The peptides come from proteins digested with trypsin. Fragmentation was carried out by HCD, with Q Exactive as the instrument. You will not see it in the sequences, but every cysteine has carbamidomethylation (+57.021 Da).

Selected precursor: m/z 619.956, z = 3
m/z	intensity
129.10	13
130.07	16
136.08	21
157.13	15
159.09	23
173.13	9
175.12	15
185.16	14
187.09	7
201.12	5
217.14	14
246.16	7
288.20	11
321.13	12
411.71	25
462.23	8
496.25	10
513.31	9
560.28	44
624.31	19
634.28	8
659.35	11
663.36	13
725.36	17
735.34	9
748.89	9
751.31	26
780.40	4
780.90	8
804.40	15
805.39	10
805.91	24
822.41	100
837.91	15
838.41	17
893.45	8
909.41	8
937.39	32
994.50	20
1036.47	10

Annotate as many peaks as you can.
136.08 is Imm-Y; 159.09 is Imm-W; 175.12 is y1; 411.71 is y7(2+); 496.25 is y4; 624.31 is y5; 725.36 is y6; 751.31 is b6; 804.40 is y7-18; 805.39 is y7-17; 822.41 is y7; 937.39 is b7; 1036.47 is b8

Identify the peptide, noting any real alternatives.
KFDCEAWVPTQGTYR [99%]

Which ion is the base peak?
The peak at m/z 822.41 is the ion y7, which here means the last 7 residues (PTQGTYR), charge 1+.

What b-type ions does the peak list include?
b6, b7 and b8.

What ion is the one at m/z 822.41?
For m/z 822.41, the assignment is y7: the last 7 residues (PTQGTYR), charge 1+.